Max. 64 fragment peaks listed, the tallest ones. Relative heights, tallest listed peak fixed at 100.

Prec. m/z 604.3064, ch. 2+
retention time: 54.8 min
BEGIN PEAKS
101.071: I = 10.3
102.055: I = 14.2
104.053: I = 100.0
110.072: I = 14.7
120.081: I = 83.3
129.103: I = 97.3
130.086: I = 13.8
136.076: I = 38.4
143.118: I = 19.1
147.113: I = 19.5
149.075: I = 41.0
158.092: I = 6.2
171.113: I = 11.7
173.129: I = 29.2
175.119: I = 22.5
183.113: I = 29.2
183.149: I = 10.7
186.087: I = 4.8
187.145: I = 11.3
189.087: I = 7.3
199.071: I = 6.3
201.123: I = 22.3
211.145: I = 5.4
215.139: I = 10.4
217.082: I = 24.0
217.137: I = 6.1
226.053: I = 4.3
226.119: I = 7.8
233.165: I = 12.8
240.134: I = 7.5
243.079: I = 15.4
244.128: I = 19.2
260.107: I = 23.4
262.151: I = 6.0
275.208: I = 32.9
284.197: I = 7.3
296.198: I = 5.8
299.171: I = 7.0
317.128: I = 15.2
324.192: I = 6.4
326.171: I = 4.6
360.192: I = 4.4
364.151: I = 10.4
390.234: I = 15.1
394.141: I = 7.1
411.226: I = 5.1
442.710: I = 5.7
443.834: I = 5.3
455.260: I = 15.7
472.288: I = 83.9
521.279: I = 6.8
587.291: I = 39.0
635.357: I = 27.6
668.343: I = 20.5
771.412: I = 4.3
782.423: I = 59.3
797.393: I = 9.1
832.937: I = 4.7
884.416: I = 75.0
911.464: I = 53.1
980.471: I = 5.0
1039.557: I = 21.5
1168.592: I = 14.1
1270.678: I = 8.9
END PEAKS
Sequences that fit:
1) (-17.03)-QVISEFMDKK - high
Mods: cyclisation to pyroglutamate on the N-terminus
Backbone bonds with an ion: 7 of 9
From protein: Cytidine deaminase (cdd, A0A0B7GU27)
Residues: 96-105
Observed mass: 1206.598 Da
Matched peaks:
m/z 101.07: imm. Q
m/z 102.06: imm. E
m/z 104.05: imm. M
m/z 120.08: imm. F
m/z 129.10: y1-18
m/z 130.09: y1-17
m/z 147.11: y1
m/z 183.11: a2
m/z 275.21: y2
m/z 296.20: a3
m/z 324.19: b3
m/z 364.15: internal SEF
m/z 390.23: y3
m/z 394.14: internal FMD
m/z 411.23: b4
m/z 442.71: y7(2+)
m/z 521.28: y4
m/z 668.34: y5
m/z 797.39: y6
m/z 884.42: y7
m/z 980.47: y8-17
Further peaks fit a co-eluting peptide: MQGLLTEKEFYPISR, charge 3, m/z 604.65; its peaks: y1 175.12, b2 260.11, y2 262.15, b3 317.13, y4 472.29, y6 782.42, y7 911.46, y8 1039.56, y9 1168.59

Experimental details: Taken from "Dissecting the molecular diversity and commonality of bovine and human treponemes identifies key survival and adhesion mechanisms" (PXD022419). Recorded for this sample: material: cell pellet. The enzyme used for digestion was trypsin. Note that the instrument was Q Exactive.